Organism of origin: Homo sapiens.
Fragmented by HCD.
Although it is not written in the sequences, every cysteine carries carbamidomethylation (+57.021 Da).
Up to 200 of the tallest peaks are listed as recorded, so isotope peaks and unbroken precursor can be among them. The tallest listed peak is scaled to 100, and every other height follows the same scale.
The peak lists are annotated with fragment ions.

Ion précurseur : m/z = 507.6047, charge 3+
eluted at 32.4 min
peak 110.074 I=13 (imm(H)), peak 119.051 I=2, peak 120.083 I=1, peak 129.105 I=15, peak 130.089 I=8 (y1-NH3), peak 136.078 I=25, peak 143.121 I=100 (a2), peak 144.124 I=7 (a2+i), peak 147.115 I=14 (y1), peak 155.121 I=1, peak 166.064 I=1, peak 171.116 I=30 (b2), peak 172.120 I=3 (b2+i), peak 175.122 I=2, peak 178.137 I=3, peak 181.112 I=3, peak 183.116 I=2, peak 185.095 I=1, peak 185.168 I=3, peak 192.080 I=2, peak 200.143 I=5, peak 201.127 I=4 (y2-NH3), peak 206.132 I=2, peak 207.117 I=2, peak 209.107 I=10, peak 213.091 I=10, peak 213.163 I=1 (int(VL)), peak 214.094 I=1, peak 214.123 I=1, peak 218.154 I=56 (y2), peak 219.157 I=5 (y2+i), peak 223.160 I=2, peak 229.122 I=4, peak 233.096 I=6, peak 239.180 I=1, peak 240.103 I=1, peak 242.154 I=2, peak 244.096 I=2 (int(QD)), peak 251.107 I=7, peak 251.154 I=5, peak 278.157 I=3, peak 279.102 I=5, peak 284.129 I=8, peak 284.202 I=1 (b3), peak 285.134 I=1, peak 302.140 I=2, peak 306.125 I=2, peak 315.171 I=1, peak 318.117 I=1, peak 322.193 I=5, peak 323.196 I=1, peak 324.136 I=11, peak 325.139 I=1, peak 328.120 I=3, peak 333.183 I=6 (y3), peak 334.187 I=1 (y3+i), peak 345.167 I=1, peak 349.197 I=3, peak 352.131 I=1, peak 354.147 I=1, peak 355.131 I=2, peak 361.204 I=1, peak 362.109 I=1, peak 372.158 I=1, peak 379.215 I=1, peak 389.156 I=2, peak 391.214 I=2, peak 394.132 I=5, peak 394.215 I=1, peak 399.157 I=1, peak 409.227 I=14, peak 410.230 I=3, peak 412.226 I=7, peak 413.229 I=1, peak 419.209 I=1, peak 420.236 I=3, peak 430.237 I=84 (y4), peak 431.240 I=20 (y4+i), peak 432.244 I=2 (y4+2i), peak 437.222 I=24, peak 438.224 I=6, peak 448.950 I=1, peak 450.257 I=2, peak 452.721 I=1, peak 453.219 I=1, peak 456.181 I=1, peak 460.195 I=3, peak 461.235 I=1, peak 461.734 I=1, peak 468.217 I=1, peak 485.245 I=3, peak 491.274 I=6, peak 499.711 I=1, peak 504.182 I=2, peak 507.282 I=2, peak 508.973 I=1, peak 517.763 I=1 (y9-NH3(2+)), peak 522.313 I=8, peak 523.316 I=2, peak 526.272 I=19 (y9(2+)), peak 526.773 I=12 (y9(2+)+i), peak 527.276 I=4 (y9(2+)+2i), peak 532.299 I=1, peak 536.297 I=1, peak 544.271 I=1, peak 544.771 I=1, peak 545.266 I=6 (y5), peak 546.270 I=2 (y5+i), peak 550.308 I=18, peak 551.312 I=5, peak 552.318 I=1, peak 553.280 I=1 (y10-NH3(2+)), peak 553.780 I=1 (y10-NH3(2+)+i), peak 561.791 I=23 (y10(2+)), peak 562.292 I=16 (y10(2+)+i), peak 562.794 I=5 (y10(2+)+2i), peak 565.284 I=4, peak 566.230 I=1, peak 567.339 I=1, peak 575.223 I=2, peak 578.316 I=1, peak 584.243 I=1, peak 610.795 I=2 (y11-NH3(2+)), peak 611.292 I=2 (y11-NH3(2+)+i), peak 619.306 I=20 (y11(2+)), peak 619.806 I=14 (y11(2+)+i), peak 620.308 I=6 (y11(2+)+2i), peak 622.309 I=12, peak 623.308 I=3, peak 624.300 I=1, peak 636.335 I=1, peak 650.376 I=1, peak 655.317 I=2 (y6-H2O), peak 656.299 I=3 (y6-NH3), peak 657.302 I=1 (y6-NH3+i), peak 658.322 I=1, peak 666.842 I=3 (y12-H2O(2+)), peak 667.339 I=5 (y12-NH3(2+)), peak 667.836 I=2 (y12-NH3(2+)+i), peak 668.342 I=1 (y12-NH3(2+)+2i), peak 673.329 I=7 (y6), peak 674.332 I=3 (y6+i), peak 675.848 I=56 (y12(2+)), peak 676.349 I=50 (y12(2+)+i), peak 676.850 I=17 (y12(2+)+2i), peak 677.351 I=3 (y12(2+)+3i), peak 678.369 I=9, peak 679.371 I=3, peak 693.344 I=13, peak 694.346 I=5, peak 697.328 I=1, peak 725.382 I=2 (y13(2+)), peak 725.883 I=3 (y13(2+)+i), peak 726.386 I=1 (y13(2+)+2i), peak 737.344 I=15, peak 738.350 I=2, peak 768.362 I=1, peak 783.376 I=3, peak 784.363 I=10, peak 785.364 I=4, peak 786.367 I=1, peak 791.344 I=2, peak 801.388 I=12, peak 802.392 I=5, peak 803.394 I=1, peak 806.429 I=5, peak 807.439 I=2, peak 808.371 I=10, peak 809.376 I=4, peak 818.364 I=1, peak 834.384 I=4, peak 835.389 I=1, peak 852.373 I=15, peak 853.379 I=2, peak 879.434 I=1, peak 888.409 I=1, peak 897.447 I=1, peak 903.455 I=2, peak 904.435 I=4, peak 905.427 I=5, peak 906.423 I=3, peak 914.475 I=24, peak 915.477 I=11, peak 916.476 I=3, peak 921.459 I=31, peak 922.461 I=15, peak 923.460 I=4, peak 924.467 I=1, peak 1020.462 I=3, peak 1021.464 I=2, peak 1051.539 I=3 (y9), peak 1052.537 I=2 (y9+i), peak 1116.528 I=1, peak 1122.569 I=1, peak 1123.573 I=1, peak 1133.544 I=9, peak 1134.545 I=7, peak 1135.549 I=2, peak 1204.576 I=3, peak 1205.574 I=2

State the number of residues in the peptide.
Peptide length = 14 residues.

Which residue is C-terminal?
Lysine, written K.

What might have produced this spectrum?
1) AVLDAHLKQDPN[+0.9840]AK: high, 99%

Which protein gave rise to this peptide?
S-adenosylmethionine synthase isoform type-1 (MAT1A, Q00266), residues 40 to 53.

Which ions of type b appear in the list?
b2 and b3.

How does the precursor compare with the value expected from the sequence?
Theoretical m/z = 507.6071, thus error = -4.7 ppm.

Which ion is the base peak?
m/z 143.121 corresponds to a2, i.e. the first 2 residues (AV), charge 1+, minus CO.